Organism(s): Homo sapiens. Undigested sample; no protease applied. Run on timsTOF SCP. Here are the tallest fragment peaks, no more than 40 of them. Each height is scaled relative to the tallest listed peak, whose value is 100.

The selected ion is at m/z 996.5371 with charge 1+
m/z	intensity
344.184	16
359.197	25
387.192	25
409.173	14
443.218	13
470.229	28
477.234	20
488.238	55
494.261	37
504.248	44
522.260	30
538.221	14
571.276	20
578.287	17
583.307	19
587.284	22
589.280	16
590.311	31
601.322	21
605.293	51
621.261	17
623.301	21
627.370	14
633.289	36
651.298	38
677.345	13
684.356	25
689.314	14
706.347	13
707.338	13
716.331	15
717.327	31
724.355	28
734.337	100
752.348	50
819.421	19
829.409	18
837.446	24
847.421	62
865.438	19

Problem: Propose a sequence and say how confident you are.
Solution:
* YTSGLETLL: very strong

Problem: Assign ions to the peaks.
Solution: b4 (409.173), b5 (522.260), b6 (651.298), b7 (752.348), b8 (865.438), y6-H2O (627.370), b5-H2O (504.248), b6-H2O (633.289), b7-H2O (734.337), b8-H2O (847.421), a5 (494.261), a6 (623.301), a7 (724.355), a8 (837.446), int(LET) (344.184), int(TSGL) (359.197), int(SGLE) (387.192)

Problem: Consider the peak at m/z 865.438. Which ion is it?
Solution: The annotation at m/z 865.438 is b8, which stands for the first 8 residues (YTSGLETL), charge 1+.

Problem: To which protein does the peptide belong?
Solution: Desmoplakin (DSP, P15924), residues 968 to 976.

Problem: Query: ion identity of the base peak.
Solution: Peak at m/z 734.337, assigned b7-H2O: the first 7 residues (YTSGLET), charge 1+ after loss of water.